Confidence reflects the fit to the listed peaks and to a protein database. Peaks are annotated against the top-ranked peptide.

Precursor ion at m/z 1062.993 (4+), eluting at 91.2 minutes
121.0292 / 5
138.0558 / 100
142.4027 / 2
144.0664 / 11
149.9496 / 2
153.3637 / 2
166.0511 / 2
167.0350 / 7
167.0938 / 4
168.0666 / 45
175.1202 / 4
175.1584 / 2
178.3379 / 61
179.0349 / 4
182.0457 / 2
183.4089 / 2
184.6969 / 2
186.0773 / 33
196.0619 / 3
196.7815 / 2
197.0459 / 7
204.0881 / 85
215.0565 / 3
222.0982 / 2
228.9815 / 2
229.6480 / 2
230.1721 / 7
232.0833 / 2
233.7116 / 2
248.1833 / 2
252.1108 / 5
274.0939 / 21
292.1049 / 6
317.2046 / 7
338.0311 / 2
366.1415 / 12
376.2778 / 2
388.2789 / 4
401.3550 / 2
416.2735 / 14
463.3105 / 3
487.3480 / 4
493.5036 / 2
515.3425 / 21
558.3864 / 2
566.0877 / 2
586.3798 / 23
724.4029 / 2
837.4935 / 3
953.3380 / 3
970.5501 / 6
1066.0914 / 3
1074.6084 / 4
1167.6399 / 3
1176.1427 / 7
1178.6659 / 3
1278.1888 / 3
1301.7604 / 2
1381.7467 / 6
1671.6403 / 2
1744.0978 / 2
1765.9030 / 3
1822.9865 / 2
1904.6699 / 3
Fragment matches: 138.0558 ox HexNAc fragment, 204.0881 ox HexNAc, 168.0666 ox HexNAc-2H2O, 186.0773 ox HexNAc-H2O, 586.3798 b4, 515.3425 b3, 274.0939 ox NeuAc-H2O, 416.2735 b2, 366.1415 ox HexHexNAc, 144.0664 ox HexNAc fragment, 1176.1427 Y1++, 317.2046 b1, 230.1721 cleaved tag, 970.5501 b8, 292.1049 ox NeuAc, 388.2789 a2, 487.3480 a3, 1074.6084 Y0++, 175.1202 y1, 837.4935 y7, 1178.6659 y11, 558.3864 a4, 724.4029 y6
Top candidate: (+229.16)-SVVAPATDGGLNLTSTFLR plus an N-glycan near 2101 Da; its composition is open - 90%
Neutral mass: 4247.943 Da

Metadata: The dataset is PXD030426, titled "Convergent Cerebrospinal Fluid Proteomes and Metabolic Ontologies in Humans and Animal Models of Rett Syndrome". The study covers Homo sapiens and Rattus norvegicus. Proteins were digested with trypsin. How were the spectra acquired? On Orbitrap Fusion Lumos, using HCD.